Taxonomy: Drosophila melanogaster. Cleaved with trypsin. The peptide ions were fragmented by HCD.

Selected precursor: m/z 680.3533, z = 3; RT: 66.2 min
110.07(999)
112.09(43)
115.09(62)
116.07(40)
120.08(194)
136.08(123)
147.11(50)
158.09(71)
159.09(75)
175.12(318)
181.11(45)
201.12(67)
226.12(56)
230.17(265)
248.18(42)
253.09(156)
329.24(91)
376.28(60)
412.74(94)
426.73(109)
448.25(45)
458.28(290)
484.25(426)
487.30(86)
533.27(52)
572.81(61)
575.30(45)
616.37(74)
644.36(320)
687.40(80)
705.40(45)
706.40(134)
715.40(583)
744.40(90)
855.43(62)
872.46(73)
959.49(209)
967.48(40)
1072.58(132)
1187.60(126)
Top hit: (tmt)-VEWAHDLSQQELQAR [0.99]
Chemical formula: C86[13C]4H140N25[15N]O28 | Backbone bonds with an ion: 11 of 14 | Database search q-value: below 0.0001 | Protein's organism: Drosophila melanogaster | Precursor neutral mass: 2038.038 Da
Fragment matches: 110.07 immonium H | 112.09 immonium R-NH3 | 158.09 y1-NH3 | 159.09 immonium W | 175.12 y1 | 201.12 internal LS | 230.17 whole tag | 253.09 internal HD | 329.24 b1 | 426.73 b5++ | 458.28 b2 | 484.25 b6++ | 487.30 y4 | 575.30 b8-H2O++ | 616.37 a3 | 644.36 b3 | 687.40 a4 | 715.40 b4 | 744.40 y6 | 855.43 y7-NH3 | 872.46 y7 | 959.49 y8 | 967.48 b6 | 1072.58 y9 | 1187.60 y10